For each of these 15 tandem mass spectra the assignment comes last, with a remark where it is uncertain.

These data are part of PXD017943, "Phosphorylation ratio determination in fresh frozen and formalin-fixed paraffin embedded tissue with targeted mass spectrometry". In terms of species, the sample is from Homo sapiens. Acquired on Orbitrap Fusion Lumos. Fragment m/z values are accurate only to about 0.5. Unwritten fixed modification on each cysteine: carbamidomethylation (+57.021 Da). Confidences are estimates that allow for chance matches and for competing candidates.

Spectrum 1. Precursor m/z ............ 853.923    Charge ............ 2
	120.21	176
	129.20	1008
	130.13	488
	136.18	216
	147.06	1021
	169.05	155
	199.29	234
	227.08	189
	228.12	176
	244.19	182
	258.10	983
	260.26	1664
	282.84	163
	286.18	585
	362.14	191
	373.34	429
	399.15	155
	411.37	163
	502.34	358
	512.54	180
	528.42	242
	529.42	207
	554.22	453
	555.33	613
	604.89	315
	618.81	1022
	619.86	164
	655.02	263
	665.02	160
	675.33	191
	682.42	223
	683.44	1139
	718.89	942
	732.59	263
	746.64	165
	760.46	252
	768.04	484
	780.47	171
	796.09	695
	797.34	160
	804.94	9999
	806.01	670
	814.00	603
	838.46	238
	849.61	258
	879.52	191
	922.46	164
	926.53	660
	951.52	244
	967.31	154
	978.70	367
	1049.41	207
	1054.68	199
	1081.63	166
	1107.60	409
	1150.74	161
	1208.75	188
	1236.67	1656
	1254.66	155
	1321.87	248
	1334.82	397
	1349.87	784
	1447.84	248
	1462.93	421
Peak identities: -
Matches: none found

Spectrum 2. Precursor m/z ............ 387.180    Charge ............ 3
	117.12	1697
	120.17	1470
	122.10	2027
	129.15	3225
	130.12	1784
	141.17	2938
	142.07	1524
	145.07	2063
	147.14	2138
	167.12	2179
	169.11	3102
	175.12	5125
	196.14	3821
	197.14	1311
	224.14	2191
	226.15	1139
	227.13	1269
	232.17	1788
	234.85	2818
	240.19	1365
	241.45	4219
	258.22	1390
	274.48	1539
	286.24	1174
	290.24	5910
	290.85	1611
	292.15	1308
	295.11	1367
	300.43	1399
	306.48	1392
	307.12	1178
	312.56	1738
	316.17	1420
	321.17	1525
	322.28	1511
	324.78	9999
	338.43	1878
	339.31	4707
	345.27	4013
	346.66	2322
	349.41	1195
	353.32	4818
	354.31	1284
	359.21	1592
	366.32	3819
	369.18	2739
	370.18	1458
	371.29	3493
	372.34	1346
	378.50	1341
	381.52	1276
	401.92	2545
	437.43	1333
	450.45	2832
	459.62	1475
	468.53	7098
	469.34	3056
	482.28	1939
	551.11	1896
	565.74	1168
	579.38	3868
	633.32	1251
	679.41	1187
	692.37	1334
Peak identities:
y1 +R: 175.12
y2 +G: 232.17
y3 +L: 345.27
y4 +H: 482.28
y5 +P: 579.38
y5++: 290.24
y9++: 468.53
b3-H3PO4: 224.14
b4-H3PO4: 295.11
b8-H3PO4++: 359.21
parent-H2O+++: 381.52
Matches:
1) GS(ph)PATSPHLGR [tentative, 60%]
2) GSPATS(ph)PHLGR [speculative, 30%]
3) GSPAT(ph)SPHLGR [speculative, 5%]
Positional isomers that this scan does not fully resolve.

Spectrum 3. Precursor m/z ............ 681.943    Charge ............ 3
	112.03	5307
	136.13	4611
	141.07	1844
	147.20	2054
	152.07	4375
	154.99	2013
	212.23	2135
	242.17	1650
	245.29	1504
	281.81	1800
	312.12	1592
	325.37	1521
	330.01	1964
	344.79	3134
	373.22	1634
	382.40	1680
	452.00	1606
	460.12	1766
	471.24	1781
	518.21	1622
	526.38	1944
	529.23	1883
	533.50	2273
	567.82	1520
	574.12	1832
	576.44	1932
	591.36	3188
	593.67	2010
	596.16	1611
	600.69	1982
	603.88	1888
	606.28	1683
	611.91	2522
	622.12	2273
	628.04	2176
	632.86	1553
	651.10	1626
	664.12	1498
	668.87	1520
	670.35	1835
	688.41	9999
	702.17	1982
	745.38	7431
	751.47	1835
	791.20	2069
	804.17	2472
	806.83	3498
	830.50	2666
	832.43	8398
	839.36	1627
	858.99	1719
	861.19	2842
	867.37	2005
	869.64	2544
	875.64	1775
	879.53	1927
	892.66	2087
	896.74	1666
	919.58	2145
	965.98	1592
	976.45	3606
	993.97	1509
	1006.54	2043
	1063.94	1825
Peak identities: -
Matches: unidentified

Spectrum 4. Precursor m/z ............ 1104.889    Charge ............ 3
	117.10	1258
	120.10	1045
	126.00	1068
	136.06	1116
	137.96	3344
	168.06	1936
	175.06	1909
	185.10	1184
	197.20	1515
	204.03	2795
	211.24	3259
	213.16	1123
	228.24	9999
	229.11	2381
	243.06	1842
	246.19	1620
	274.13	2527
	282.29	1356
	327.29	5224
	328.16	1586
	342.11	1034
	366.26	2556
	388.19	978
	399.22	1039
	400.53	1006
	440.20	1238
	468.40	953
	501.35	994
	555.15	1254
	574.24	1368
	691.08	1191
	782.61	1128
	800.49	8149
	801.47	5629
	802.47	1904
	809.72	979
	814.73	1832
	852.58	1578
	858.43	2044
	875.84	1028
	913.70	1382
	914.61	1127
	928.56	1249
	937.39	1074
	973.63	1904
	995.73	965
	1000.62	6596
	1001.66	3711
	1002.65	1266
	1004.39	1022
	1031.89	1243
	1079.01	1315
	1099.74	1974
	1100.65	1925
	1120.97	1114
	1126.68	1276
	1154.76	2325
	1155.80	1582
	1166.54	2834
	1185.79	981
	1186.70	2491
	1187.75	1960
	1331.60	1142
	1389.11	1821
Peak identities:
y1 +R: 175.06
y7: 800.49
y8 +L: 913.70
y9 +S: 1000.62
y10 +V: 1099.74
y11 +S: 1186.70
y18++: 1031.89
b2 +VQ: 228.24
b3 +V: 327.29
b10: 1154.76
y16-H3PO4++: 852.58
b2-NH3: 211.24
b17-H2O++: 973.63
a10: 1126.68
imm F: 120.10
imm Y: 136.06
y9 isotope: 1001.66
b10 isotope: 1155.80
y11 isotope: 1187.75
Matches:
1) VQVLDTNDLRPLFS(ph)PTSYSVSLPENTAIR [fair, 65%]
2) VQVLDTNDLRPLFSPTS(ph)YSVSLPENTAIR [speculative, 15%]
3) VQVLDTNDLRPLFSPT(ph)SYSVSLPENTAIR [speculative, 10%]
Positional isomers that this scan does not fully resolve.

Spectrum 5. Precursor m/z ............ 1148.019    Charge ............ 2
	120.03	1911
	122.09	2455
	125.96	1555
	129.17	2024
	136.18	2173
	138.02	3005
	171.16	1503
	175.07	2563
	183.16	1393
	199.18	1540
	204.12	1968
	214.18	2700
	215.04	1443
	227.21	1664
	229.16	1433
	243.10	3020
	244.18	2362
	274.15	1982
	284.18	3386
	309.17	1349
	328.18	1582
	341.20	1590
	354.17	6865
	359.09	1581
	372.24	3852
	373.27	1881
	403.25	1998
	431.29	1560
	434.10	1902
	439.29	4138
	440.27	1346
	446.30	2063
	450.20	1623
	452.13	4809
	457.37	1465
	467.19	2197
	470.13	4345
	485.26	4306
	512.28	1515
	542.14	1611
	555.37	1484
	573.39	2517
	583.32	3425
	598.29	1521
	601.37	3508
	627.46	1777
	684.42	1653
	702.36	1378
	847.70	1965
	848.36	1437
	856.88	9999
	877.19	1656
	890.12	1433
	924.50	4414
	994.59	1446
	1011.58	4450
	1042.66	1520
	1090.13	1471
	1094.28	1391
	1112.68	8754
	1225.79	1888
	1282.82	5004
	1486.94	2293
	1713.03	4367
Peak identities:
y1 +R: 175.07
y3 +LA: 359.09
y4 +S: 446.30
y9: 924.50
y10 +S: 1011.58
y11 +T: 1112.68
y12 +L: 1225.79
y13 +G: 1282.82
y15 +GF: 1486.94
y17 +PE: 1713.03
y17++: 856.88
b4: 470.13
b5 +I: 583.32
y2-NH3: 229.16
y3-H2O: 341.20
y10-NH3: 994.59
b4-H3PO4: 372.24
b4-H2O: 452.13
b5-H3PO4: 485.26
b8-H2O: 848.36
a2: 227.21
a5: 555.37
a10: 1042.66
imm F: 120.03
imm Y: 136.18
Matches:
1) SS(ph)SQIPEGFGLTSGGSNYSLAR [tentative, 50%]
2) SSS(ph)QIPEGFGLTSGGSNYSLAR [speculative, 35%]
3) S(ph)SSQIPEGFGLTSGGSNYSLAR [speculative, 15%]
Positional isomers that this scan does not fully resolve.

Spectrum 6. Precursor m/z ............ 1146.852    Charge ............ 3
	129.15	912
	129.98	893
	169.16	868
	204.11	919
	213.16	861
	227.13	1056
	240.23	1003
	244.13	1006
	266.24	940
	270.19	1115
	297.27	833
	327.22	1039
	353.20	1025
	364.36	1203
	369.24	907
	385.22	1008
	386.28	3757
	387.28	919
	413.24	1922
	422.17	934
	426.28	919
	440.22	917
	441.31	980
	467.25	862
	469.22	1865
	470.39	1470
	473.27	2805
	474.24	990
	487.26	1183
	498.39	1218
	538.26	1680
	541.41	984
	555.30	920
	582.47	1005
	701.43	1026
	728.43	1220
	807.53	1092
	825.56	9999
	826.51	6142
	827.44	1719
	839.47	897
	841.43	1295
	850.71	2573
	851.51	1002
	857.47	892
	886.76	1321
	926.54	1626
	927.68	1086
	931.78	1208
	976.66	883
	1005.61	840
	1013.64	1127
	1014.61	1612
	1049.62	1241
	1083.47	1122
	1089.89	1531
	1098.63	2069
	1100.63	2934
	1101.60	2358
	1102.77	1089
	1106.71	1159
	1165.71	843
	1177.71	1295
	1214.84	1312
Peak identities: -
Matches: not identified

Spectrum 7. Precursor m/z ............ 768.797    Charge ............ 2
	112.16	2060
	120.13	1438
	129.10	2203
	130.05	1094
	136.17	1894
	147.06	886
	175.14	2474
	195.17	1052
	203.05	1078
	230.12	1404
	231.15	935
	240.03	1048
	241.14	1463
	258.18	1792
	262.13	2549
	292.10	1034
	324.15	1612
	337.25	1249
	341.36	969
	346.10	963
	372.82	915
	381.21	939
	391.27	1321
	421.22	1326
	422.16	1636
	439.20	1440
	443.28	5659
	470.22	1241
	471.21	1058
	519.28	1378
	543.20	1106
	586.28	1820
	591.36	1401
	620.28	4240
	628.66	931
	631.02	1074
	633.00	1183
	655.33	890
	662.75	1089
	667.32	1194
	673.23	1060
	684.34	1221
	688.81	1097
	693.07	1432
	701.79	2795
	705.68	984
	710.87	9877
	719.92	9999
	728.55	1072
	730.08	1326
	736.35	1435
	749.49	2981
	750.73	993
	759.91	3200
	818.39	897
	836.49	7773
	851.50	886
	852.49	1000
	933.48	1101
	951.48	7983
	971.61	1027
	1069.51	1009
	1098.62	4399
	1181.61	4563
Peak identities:
y1 +R: 175.14
y2 +S: 262.13
y3 +E: 391.27
y4 +Q: 519.28
y5 +T: 620.28
y6 +E: 749.49
y7 +S: 836.49
y8 +D: 951.48
y9 +F: 1098.62
b2 +QE: 258.18
b3 +T(ph): 439.20
b4 +F: 586.28
y7-H2O: 818.39
y8-H2O: 933.48
y10-H3PO4: 1181.61
y10-H3PO4++: 591.36
b2-NH3: 241.14
b3-H2O: 421.22
b3-NH3: 422.16
b5-NH3: 684.34
a2: 230.12
a5: 673.23
parent-H3PO4++: 719.92
parent-H2O++: 759.91
imm F: 120.13
Matches:
1) QET(ph)FDSETQESR [firm, 99%]
Modified residues: phosphorylation on T3

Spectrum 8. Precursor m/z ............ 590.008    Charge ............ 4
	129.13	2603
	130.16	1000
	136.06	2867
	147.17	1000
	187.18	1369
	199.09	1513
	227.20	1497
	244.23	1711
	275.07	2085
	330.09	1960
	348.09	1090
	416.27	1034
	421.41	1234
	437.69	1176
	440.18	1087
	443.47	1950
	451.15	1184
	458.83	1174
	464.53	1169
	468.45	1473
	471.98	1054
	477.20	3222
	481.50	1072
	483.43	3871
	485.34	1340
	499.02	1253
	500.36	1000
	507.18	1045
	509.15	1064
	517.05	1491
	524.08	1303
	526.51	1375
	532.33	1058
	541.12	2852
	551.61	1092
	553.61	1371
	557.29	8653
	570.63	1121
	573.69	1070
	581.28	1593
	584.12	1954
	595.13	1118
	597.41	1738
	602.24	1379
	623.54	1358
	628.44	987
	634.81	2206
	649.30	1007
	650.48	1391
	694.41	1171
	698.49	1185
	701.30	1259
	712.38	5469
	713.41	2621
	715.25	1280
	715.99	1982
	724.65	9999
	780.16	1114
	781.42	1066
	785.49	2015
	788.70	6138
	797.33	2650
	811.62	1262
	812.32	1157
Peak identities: -
Matches: unidentified

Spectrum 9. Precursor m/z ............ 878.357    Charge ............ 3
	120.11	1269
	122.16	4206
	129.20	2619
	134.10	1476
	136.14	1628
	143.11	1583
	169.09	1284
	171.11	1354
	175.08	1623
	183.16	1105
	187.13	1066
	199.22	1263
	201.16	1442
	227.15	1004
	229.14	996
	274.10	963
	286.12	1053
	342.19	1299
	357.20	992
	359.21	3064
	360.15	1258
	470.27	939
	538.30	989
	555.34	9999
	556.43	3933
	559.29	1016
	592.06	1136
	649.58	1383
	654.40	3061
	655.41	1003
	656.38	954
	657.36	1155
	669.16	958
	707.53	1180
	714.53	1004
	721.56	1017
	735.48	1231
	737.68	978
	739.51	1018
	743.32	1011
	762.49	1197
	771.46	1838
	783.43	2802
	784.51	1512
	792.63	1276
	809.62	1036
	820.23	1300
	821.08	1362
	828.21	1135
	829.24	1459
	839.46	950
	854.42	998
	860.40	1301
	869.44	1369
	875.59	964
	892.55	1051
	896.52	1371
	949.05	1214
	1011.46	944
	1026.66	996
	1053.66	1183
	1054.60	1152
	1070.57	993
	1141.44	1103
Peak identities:
y1 +R: 175.08
y3 +PS: 359.21
y5 +PV: 555.34
y6 +V: 654.40
y7 +E: 783.43
y8 +L: 896.52
y9 +D: 1011.46
b2 +VA: 171.11
b3 +D: 286.12
b4 +A: 357.20
b7 +KGD: 657.36
b15++: 869.44
y3-NH3: 342.19
y5-NH3: 538.30
b15-H2O++: 860.40
a2: 143.11
y5 isotope: 556.43
y6 isotope: 655.41
y7 isotope: 784.51
Matches:
1) VADAKGDS(ph)ES(ph)EEDEDLEVPVPSR [firm, 99%]
Modified residues: phosphorylation on S8 and phosphorylation on S10

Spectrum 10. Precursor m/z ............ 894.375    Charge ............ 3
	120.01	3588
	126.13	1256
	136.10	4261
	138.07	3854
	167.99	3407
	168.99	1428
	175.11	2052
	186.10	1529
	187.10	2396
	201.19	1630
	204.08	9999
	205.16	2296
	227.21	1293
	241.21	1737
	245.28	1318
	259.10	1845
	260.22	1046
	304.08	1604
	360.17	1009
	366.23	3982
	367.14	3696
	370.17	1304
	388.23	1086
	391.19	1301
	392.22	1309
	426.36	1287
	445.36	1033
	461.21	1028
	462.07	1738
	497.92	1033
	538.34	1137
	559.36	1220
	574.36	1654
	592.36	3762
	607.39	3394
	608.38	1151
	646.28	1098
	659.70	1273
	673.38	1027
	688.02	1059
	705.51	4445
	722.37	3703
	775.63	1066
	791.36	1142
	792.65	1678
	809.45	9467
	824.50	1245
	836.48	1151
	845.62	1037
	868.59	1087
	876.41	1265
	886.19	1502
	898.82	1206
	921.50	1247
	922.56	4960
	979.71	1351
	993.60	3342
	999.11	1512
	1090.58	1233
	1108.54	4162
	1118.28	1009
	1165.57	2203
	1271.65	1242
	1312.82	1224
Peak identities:
y1 +R: 175.11
y5: 607.39
y6 +D: 722.37
y7 +S: 809.45
y8 +L: 922.56
y9 +A: 993.60
y10 +D: 1108.54
y11 +Y: 1271.65
y23++: 1312.82
y10-H2O: 1090.58
b5-H3PO4: 392.22
b7-H3PO4: 592.36
b8-H3PO4: 705.51
b10-H3PO4: 921.50
b12-H3PO4: 1165.57
y3 or a4: 391.19
imm F: 120.01
imm Y: 136.10
y5 isotope: 608.38
Matches:
1) GS(ph)PPASILSEDEFYDALSDSESER [fair, 70%]
2) GSPPAS(ph)ILSEDEFYDALSDSESER [speculative, 20%]
3) GSPPASILS(ph)EDEFYDALSDSESER [speculative, 5%]
Positional isomers that this scan does not fully resolve.

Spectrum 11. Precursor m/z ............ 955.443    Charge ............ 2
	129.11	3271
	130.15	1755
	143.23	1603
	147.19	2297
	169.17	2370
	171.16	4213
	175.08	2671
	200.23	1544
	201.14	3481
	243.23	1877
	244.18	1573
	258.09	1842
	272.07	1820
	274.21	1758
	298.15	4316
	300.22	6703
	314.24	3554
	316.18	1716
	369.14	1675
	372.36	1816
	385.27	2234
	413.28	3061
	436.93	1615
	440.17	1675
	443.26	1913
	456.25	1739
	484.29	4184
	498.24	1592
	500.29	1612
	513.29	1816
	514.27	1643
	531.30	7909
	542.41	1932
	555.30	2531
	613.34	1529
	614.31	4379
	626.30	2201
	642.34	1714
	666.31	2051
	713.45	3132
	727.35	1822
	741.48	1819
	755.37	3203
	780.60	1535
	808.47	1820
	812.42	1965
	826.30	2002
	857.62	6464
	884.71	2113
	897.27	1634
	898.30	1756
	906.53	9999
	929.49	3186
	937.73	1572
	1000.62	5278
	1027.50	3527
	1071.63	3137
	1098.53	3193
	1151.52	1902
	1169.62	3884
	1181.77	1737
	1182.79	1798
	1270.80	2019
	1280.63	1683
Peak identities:
y1 +K: 147.19
y5: 531.30
y9: 1027.50
y10 +A: 1098.53
y11 +A: 1169.62
b2 +VA: 171.16
b3 +E: 300.22
b4 +L: 413.28
b5 +E: 542.41
b6 +A: 613.34
b7 +Q: 741.48
b8 +A: 812.42
y1-H2O: 129.11
y3-NH3: 316.18
y5-H2O: 513.29
y6-H3PO4: 614.31
y7-H3PO4: 713.45
y9-H3PO4: 929.49
y10-H3PO4: 1000.62
y11-H3PO4: 1071.63
y11-H2O: 1151.52
y12-NH3: 1280.63
y13-H3PO4: 1270.80
a2: 143.23
a4: 385.27
parent-H3PO4++: 906.53
Matches:
1) VAELEAQAASEVT(ph)PTGEK [firm, 99%]
Modified residues: phosphorylation on T13

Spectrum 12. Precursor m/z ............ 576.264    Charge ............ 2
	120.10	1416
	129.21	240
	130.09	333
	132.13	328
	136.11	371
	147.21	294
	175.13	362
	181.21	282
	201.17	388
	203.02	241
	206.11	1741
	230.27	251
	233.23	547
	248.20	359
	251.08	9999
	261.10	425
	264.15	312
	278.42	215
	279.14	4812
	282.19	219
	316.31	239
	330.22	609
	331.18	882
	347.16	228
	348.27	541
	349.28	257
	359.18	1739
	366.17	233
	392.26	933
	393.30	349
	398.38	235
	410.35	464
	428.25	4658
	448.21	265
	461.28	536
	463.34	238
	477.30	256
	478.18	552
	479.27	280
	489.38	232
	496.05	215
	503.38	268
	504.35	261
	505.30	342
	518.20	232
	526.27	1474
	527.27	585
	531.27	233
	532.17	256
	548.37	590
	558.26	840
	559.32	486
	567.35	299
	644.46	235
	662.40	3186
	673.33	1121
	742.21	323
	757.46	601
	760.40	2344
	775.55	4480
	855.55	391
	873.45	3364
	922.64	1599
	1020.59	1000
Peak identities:
y1 +K: 147.21
y2 +T: 248.20
y4 +PT(ph): 526.27
y5 +F: 673.33
y6 +S: 760.40
y7 +L: 873.45
y8 +F: 1020.59
b2 +MF: 279.14
b3 +L: 392.26
b4 +S: 479.27
y1-H2O: 129.21
y1-NH3: 130.09
y2-H2O: 230.27
y3-H3PO4: 331.18
y4-H3PO4: 428.25
y6-H3PO4: 662.40
y7-H3PO4: 775.55
y8-H3PO4: 922.64
b2-H2O: 261.10
b4-H2O: 461.28
a2: 251.08
parent-H2O++: 567.35
imm F: 120.10
b3 isotope: 393.30
y4 isotope: 527.27
Matches:
1) MFLSFPT(ph)TK [good, 90%]
2) MFLSFPTT(ph)K [speculative, 10%]
Positional isomers that this scan does not fully resolve.
Modified residues: phosphorylation on T7

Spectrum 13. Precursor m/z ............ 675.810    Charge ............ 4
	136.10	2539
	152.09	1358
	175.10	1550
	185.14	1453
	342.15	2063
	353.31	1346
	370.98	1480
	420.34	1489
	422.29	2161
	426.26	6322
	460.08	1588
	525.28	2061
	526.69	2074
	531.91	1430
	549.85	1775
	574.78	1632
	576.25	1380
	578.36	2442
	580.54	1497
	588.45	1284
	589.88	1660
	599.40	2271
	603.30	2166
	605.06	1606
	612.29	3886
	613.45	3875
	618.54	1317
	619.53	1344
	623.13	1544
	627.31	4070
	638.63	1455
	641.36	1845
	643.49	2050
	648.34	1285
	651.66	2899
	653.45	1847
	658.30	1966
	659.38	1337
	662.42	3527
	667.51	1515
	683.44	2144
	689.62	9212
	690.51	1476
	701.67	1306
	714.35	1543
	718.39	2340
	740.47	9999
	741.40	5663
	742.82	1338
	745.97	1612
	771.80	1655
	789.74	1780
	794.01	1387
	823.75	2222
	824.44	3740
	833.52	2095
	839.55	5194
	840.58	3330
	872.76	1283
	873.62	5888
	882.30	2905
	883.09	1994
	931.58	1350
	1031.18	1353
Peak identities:
y1 +R: 175.10
y3++ +GH: 185.14
y4 +G: 426.26
y5 +V: 525.28
y6 +S: 612.29
y7 +A: 683.44
y8 +G: 740.47
y8++: 370.98
y9 +V: 839.55
y9++: 420.34
y15++: 689.62
b10++: 662.42
b16++: 931.58
b5-H3PO4: 603.30
b6-H3PO4: 718.39
b9-H3PO4++: 531.91
b13-H2O++: 794.01
parent-H3PO4++++: 651.66
imm Y: 136.10
y8 isotope: 741.40
y9 isotope: 840.58
Matches:
1) S(ph)RS(ph)PLDKDTYPPSASVVGASVGGHR [good, 90%]
Modified residues: phosphorylation on S1 and phosphorylation on S3

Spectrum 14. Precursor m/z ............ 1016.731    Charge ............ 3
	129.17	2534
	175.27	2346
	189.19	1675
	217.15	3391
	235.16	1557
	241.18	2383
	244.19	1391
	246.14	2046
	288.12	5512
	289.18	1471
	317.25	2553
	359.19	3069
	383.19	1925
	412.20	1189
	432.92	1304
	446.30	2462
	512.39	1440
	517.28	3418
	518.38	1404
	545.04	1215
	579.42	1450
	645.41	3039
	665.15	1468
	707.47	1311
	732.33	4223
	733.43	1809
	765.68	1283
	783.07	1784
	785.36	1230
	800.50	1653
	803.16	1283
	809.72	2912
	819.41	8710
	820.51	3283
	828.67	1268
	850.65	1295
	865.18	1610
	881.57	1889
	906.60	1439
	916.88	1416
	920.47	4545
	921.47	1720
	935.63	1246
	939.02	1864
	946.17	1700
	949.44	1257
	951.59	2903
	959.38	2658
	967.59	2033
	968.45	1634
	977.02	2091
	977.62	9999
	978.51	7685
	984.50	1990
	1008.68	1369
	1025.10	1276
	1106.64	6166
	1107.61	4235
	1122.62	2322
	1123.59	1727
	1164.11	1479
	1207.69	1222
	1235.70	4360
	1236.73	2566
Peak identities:
y1 +R: 175.27
y2 +A: 246.14
y3 +A: 317.25
y4 +E: 446.30
y5 +A: 517.28
y6 +Q: 645.41
y7 +S: 732.33
y8 +S: 819.41
y9 +T: 920.47
y10 +G: 977.62
y11 +E: 1106.64
b2 +SE: 217.15
b3 +A: 288.12
b4 +A: 359.19
b8++: 383.19
b10 +DA: 951.59
b11 +G: 1008.68
b13 +GG: 1122.62
b16++ +LS(ph)S(ph): 785.36
b5-H2O: 412.20
a2: 189.19
y12 or b14: 1235.70
parent-H3PO4+++: 984.50
y5 isotope: 518.38
y7 isotope: 733.43
y8 isotope: 820.51
y9 isotope: 921.47
y10 isotope: 978.51
y11 isotope: 1107.61
b13 isotope: 1123.59
Matches:
1) SEAAAPHTDAGGGLS(ph)S(ph)DEEEGTSSQAEAAR [good, 90%]
2) SEAAAPHT(ph)DAGGGLS(ph)SDEEEGTSSQAEAAR [speculative, 5%]
Positional isomers that this scan does not fully resolve.
Modified residues: phosphorylation on S15 and phosphorylation on S16

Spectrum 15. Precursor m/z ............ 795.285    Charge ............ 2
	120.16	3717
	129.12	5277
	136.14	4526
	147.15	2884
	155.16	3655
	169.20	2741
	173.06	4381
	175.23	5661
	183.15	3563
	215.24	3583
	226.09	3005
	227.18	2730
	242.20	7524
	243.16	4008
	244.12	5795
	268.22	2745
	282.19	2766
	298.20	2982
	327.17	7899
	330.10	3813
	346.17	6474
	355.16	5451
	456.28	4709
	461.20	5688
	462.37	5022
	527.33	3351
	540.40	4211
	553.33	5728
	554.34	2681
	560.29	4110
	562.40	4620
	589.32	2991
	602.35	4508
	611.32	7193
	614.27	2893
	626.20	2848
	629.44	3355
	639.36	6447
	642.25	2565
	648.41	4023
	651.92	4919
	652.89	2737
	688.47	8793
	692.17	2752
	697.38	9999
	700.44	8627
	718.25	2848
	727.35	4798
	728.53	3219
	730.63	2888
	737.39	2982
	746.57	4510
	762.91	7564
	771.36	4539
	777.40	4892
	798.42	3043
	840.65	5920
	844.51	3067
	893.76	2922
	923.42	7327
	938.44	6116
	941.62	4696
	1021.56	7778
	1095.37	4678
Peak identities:
y1 +R: 175.23
y3 +GN: 346.17
y4 +D: 461.20
y5 +V: 560.29
y6 +S(ph): 727.35
y7 +A: 798.42
y11++: 626.20
b2 +TA: 173.06
y7-H3PO4: 700.44
y8-H3PO4: 771.36
y9-H3PO4: 938.44
b2-H2O: 155.16
b3-H3PO4: 242.20
b4-H3PO4: 355.16
b5-H3PO4: 456.28
parent-H3PO4++: 746.57
Matches:
1) TAS(ph)LTS(ph)AAS(ph)VDGNR [fair, 70%]
2) T(ph)ASLTS(ph)AAS(ph)VDGNR [speculative, 10%]
3) TAS(ph)LT(ph)SAAS(ph)VDGNR [speculative, 5%]
4) TASLT(ph)S(ph)AAS(ph)VDGNR [speculative, 5%]
Positional isomers that this scan does not fully resolve.